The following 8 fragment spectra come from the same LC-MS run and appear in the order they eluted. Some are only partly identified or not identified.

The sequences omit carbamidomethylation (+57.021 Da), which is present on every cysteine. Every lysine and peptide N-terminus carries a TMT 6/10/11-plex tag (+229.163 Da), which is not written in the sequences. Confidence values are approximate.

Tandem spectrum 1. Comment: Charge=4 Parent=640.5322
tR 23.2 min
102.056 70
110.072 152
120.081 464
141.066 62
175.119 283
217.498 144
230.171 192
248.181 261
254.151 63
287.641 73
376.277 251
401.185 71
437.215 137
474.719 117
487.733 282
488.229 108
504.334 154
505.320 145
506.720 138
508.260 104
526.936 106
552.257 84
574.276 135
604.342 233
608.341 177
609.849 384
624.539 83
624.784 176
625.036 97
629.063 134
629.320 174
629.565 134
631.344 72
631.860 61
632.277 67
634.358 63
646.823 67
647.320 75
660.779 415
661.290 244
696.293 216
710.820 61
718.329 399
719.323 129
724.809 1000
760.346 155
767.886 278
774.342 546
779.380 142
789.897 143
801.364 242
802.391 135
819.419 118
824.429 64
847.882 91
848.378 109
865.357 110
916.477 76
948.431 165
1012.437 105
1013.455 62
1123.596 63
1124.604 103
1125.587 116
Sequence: RECPSDECGAGVFM(ox)GSHFDR [99%]
Annotation: 102.056 -> imm. E | 110.072 -> imm. H | 120.081 -> imm. F | 175.119 -> y1 | 230.171 -> intact tag | 287.641 -> y4^2 | 437.215 -> y3 | 474.719 -> y8-CH4SO^2 | 487.733 -> b6^2 | 506.720 -> y8^2 | 552.257 -> b7^2 | 574.276 -> y4 | 632.277 -> b8^2 | 660.779 -> b9^2 | 696.293 -> b10^2 | 718.329 -> y6 | 724.809 -> b11^2 | 774.342 -> b12^2 | 801.364 -> y7-CH4SO | 847.882 -> b13^2 | 848.378 -> b13^2 isotope | 865.357 -> y7 | 948.431 -> y8-CH4SO | 1012.437 -> y8

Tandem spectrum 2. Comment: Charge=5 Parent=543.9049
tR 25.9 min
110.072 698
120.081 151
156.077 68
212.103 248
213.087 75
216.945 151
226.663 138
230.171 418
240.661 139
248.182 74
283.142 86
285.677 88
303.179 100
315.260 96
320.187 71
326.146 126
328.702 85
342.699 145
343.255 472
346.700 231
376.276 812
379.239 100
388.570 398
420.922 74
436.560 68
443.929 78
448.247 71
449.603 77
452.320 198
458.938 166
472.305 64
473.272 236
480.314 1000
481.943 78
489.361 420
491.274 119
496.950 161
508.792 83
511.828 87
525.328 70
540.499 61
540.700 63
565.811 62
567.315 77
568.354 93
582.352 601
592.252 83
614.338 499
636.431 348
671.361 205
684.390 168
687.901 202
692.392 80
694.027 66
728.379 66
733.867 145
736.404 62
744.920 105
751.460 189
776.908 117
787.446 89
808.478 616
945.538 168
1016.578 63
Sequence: LHPDKNPNNPNAHGDFLK [99%]
Annotation: 110.072 -> imm. H | 120.081 -> imm. F | 212.103 -> internal NP | 213.087 -> internal PD | 230.171 -> intact tag | 240.661 -> b2^2 | 283.142 -> internal PNA | 315.260 -> a1 | 326.146 -> internal NPN | 343.255 -> b1 | 346.700 -> b4^2 | 376.276 -> y1 | 388.570 -> b6^3 | 420.922 -> b7^3 | 452.320 -> a2 | 458.938 -> b8^3 | 472.305 -> internal KN | 473.272 -> y6^2 | 480.314 -> b2 | 489.361 -> y2 | 496.950 -> b9^3 | 508.792 -> y7^2 | 525.328 -> b5^2 | 540.499 -> prec-NH3^5 | 540.700 -> prec-NH3^5 isotope | 565.811 -> y8^2 | 567.315 -> b11^3 | 582.352 -> b6^2 | 592.252 -> internal PNAHGD | 614.338 -> y9^2 | 636.431 -> y3 | 671.361 -> y10^2 | 684.390 -> internal PDKN | 687.901 -> b8^2 | 692.392 -> b4 | 694.027 -> b15^3 | 728.379 -> y11^2 | 736.404 -> b9-NH3^2 | 744.920 -> b9^2 | 751.460 -> y4 | 776.908 -> y12^2 | 808.478 -> y5 | 945.538 -> y6 | 1016.578 -> y7

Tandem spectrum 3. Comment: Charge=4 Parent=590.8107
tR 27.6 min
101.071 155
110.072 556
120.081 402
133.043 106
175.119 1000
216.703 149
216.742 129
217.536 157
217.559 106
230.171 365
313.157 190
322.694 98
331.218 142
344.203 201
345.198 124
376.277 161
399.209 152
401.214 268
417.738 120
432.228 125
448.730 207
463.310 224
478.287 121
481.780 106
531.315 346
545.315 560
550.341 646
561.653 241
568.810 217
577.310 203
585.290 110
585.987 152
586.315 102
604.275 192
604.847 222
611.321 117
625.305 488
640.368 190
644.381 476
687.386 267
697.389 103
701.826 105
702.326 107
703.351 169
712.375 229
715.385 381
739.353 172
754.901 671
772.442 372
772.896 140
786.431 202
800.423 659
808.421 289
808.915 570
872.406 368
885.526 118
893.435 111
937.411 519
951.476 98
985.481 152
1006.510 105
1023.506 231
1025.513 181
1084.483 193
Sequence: KNCTVFANDLNPESHR [99%]
Annotation: 110.072 -> imm. H | 120.081 -> imm. F | 133.043 -> imm. C(cam) | 175.119 -> y1 | 230.171 -> intact tag | 313.157 -> y5^2 | 399.209 -> y3 | 432.228 -> internal VFAN | 481.780 -> b4^2 | 531.315 -> b5^2 | 586.315 -> prec-H2O^4 | 604.847 -> b6^2 | 625.305 -> y5 | 640.368 -> b7^2 | 697.389 -> b8^2 | 739.353 -> y6 | 754.901 -> b9^2

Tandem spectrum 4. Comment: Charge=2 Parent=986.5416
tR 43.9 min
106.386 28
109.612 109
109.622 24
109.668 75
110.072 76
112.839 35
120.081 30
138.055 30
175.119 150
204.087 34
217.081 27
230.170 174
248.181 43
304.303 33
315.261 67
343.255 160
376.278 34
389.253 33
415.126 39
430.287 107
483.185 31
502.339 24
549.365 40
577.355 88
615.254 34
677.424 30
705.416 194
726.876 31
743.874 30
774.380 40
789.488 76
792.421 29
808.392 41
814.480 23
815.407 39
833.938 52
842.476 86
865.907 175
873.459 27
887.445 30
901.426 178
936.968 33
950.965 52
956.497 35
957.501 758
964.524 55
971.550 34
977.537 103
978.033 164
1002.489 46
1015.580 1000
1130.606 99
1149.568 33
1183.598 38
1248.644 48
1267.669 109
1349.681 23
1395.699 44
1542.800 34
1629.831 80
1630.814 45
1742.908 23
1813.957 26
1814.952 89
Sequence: LSFQHDPETSVLTLR [99%]
Annotation: 110.072 -> imm. H | 120.081 -> imm. F | 175.119 -> y1 | 230.170 -> intact tag | 315.261 -> a1 | 343.255 -> b1 | 389.253 -> y3 | 430.287 -> b2 | 502.339 -> y4 | 549.365 -> a3 | 577.355 -> b3 | 677.424 -> a4 | 705.416 -> b4 | 726.876 -> b11-H2O^2 | 789.488 -> y7 | 792.421 -> b12^2 | 814.480 -> a5 | 815.407 -> y14^2 | 833.938 -> b13-H2O^2 | 842.476 -> b5 | 957.501 -> b6 | 977.537 -> prec-H2O^2 | 978.033 -> prec-NH3^2 | 1015.580 -> y9 | 1130.606 -> y10 | 1183.598 -> b8 | 1267.669 -> y11 | 1542.800 -> y13 | 1629.831 -> y14

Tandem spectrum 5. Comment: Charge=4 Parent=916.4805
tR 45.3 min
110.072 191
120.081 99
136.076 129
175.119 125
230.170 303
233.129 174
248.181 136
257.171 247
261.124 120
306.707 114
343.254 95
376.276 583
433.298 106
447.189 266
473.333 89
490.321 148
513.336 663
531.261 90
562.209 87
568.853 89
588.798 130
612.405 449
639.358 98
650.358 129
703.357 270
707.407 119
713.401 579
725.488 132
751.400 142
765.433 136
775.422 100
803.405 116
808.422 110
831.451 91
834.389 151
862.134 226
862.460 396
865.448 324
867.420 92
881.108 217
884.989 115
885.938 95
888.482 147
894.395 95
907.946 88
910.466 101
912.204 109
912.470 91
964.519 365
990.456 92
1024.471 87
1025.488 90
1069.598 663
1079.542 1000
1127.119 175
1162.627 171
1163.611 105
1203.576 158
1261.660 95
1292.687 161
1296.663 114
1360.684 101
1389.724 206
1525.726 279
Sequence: FLCTGGVDPYADPNTCKGDSGGPLIVHK [98%]
Annotation: 110.072 -> imm. H | 120.081 -> imm. F | 136.076 -> imm. Y | 230.170 -> intact tag | 233.129 -> internal PY-CO | 257.171 -> y2^2 | 261.124 -> internal PY | 306.707 -> y3^2 | 376.276 -> y1 | 447.189 -> internal DPYA | 490.321 -> b2 | 513.336 -> y2 | 568.853 -> y9^2 | 612.405 -> y3 | 650.358 -> b3 | 713.401 -> y16^3 | 725.488 -> y4 | 751.400 -> b4 | 775.422 -> y18^3 | 808.422 -> b5 | 862.134 -> y20^3 | 865.448 -> b6 | 964.519 -> b7 | 1069.598 -> y16^2 | 1079.542 -> b8 | 1127.119 -> y17^2 | 1162.627 -> y18^2 | 1292.687 -> y20^2 | 1525.726 -> b12

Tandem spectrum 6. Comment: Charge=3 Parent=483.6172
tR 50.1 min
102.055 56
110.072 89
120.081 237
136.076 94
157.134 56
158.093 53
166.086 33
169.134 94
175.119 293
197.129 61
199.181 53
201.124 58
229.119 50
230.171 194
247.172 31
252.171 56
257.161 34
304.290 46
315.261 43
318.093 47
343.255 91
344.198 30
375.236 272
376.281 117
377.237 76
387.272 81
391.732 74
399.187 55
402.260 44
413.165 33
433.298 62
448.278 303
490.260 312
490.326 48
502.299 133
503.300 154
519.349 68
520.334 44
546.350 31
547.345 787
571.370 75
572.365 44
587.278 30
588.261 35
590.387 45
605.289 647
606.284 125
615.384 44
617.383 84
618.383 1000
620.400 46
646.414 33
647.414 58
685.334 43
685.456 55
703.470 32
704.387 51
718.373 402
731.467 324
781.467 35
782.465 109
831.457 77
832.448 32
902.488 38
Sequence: FAVALLDDSIR [99%]
Annotation: 120.081 -> imm. F | 158.093 -> y1-NH3 | 175.119 -> y1 | 201.124 -> internal SI | 229.119 -> internal LD | 230.171 -> intact tag | 318.093 -> internal DDS | 375.236 -> y3 | 377.237 -> b1 | 448.278 -> b2 | 490.260 -> y4 | 519.349 -> a3 | 547.345 -> b3 | 587.278 -> y5-H2O | 588.261 -> y5-NH3 | 590.387 -> a4 | 605.289 -> y5 | 618.383 -> b4 | 703.470 -> a5 | 718.373 -> y6 | 731.467 -> b5 | 831.457 -> y7 | 902.488 -> y8

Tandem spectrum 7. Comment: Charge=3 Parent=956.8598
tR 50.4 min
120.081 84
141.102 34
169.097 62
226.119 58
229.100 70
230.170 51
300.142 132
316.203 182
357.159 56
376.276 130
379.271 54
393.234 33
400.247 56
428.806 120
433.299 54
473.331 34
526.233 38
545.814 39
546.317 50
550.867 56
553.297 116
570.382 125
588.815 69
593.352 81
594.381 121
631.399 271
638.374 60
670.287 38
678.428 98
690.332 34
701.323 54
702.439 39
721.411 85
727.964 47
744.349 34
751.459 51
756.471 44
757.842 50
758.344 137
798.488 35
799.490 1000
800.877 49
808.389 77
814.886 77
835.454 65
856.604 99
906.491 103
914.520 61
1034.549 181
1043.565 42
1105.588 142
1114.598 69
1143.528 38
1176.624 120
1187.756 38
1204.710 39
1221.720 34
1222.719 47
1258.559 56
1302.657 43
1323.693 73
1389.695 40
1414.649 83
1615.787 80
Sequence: KVAVPFSPAVGVDFELESFSER [90%]
Annotation: 120.081 -> imm. F | 230.170 -> intact tag | 379.271 -> b3^2 | 428.806 -> b4^2 | 550.867 -> b6^2 | 594.381 -> b7^2 | 678.428 -> b9^2 | 727.964 -> b10^2 | 756.471 -> b11^2 | 856.604 -> b4 | 1143.528 -> y9 | 1187.756 -> b7 | 1258.559 -> y10 | 1414.649 -> y12

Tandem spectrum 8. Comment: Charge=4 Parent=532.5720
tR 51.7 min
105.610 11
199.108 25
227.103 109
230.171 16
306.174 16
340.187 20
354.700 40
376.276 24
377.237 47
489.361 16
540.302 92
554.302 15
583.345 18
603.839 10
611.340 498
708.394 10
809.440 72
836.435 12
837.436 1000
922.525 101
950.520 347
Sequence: SALSGHLETVMLGLLK [60%]
Annotation: 230.171 -> intact tag | 376.276 -> y1 | 489.361 -> y2 | 554.302 -> b9-H2O^2 | 603.839 -> b10-H2O^2

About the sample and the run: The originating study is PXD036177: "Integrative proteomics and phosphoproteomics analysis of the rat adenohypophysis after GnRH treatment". In terms of species, the sample is from Rattus norvegicus. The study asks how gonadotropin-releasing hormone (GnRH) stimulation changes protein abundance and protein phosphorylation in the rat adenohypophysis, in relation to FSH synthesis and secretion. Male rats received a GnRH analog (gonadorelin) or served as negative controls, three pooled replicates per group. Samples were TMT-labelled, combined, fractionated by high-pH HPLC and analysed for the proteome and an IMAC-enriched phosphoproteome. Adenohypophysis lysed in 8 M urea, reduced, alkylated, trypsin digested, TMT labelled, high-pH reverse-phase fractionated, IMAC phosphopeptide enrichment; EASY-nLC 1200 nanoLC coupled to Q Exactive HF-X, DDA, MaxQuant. Sample conditions: material: adenohypophysis; multiplexed conditions: negative control and GnRH (gonadorelin) treated. Protease: trypsin. These are HCD spectra.